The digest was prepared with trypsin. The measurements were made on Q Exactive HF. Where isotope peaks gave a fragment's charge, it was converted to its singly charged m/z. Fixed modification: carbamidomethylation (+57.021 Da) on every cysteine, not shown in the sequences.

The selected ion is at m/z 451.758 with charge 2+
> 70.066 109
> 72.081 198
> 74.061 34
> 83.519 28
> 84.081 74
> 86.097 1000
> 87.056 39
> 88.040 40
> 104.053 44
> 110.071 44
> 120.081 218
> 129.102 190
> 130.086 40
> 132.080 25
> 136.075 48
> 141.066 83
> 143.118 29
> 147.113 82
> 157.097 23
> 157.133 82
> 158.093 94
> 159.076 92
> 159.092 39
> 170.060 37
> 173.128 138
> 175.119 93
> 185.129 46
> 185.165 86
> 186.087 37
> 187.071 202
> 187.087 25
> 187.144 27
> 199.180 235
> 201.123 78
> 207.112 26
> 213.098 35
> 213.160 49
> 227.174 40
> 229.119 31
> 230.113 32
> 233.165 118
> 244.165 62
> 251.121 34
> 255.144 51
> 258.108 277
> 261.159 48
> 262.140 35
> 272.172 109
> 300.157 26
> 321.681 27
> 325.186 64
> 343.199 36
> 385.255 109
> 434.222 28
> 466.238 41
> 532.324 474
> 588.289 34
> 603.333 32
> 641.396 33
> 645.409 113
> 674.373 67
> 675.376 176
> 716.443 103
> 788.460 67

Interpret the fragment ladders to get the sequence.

The precursor is at m/z 451.758, its charge is 2+, and its neutral mass is 901.501 Da.

y series, reading in from the C-terminus, initial value water plus a proton (19.018):
y1 175.119: +156.101 = R
y2 272.172: +97.053 = P
y3 385.255: +113.083 = L/I
y4 532.324: +147.069 = F
y5 645.409: +113.085 = L/I
y6 716.443: +71.034 = A
Interval from the last y ion to the full peptide (MH+): 186.07 = a mass that would fit W, or A + D, or E + G

Here is the b series, read from the N-terminus and starting from a proton (1.007):
b? 187.071: +186.064 = a mass that would fit W, or A + D, or E + G
b? 258.108: +71.037 = A

Combined: <186.064>ALFLPR. These steps give only the mass of each gap. L stands for leucine or isoleucine, which have the same mass.

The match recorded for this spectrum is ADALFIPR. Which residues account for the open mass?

AD weighs 186.064, for the gap of 186.064.
Its calculated mass is 901.502 Da, and the precursor gives 901.501.

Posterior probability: 99%
Peaks accounted for:
imm(L/I) 86.097
y4 532.324
b3 258.108
imm(F) 120.081
b2 187.071
LF-CO internal 233.165
y5 645.409
imm(P) 70.066
y2 272.172
y3 385.255
y6 716.443
y1-NH3 158.093
y1 175.119
a2 159.076
AL-CO internal 157.133
y2-NH3 255.144
LF internal 261.159
AL internal 185.129
imm(D) 88.040
a3 230.113
DAL internal 300.157